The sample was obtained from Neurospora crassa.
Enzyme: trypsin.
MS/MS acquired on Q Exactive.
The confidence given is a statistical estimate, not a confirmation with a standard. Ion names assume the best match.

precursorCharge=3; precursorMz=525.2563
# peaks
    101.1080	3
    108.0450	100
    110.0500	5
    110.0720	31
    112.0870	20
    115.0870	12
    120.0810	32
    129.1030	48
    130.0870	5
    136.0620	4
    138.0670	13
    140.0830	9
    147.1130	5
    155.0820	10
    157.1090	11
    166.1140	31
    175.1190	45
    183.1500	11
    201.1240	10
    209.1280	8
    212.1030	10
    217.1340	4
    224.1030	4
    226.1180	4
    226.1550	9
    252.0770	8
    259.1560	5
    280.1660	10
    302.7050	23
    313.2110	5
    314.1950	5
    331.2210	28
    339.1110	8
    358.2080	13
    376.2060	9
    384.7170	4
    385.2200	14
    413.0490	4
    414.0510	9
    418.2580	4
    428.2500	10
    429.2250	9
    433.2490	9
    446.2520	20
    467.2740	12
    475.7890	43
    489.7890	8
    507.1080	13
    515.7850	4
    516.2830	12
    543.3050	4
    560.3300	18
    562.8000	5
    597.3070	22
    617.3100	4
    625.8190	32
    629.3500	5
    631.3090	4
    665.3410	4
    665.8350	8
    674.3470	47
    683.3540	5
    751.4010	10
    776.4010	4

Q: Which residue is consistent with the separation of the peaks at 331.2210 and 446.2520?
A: The gap equals 115.0310 and corresponds to aspartate (D), which has a residue mass of 115.0269.

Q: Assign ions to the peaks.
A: {"175.1190": "y1", "331.2210": "y2", "166.1140": "y2^2", "446.2520": "y3", "280.1660": "y4^2", "562.8000": "y9^2", "226.1550": "b2", "157.1090": "y1-H2O", "313.2110": "y2-H2O", "314.1950": "y2-NH3", "429.2250": "y3-NH3", "776.4010": "y6-NH3", "597.3070": "y10-H3PO4^2", "625.8190": "y11-H3PO4^2", "674.3470": "y12-H3PO4^2", "209.1280": "b2-NH3", "683.3540": "b7-H3PO4", "101.1080": "a1", "385.2200": "int(LDR)", "112.0870": "immonium R-NH3", "120.0810": "immonium F"}

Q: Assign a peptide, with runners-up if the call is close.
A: KPGS(ph)MSLSFLDRR - fairly confident

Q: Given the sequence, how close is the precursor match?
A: The computed m/z is 525.2567; the error is therefore -0.8 ppm.

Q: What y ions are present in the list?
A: y1, y2, y3, y4 and y9.

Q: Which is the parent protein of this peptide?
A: KH domain-containing protein (NCU05266, Q7S859), residues 855 to 867.

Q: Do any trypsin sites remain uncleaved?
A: 1; cleavage was missed after R12.